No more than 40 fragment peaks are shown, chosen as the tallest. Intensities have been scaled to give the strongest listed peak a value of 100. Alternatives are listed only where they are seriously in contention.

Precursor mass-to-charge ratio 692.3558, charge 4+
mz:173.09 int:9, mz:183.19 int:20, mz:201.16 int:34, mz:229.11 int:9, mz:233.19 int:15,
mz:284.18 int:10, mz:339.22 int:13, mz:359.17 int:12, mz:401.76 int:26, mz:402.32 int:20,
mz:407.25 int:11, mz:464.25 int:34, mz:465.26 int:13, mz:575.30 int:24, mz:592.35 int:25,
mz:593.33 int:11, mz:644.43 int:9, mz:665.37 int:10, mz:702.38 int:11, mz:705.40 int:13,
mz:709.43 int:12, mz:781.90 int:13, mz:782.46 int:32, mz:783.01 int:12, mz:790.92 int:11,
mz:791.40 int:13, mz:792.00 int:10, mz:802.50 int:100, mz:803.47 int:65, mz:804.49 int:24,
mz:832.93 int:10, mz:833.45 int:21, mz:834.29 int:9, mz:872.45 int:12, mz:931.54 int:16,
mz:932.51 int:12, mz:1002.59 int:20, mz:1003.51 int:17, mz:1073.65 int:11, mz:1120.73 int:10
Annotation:
| m/z | ion |
|---|---|
| 407.25 | y_3+ |
| 464.25 | y_4+ |
| 592.35 | y_5+ |
| 705.40 | y_6+ |
| 802.50 | y_7+ |
| 401.76 | y_7++ |
| 931.54 | y_8+ |
| 1002.59 | y_9+ |
| 1073.65 | y_10+ |
| 229.11 | b_2+ |
| 702.38 | b_6+ |
| 872.45 | b_8+ |
| 790.92 | b_14++ |
| 575.30 | y_5-NH3+ |
| 339.22 | b_3-H2O+ |
| 201.16 | a_2+ |
| 465.26 | y_4+ isotope |
| 593.33 | y_5+ isotope |
| 803.47 | y_7+ isotope |
| 932.51 | y_8+ isotope |
Match: DIKTEN[Deamidated]GLKQMSFSLAAEPIQGPYK
Estimated probability: 95%
Chemical formula: C123H196N30O40S
Theoretical neutral mass: 2765.3946 Da
Matched intensity: 62%
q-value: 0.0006
Precursor neutral mass: 2765.394 Da

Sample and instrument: Biological source: Mus musculus. Proteolytic enzyme: trypsin. The fragment scans are low resolution (about ±0.5 m/z).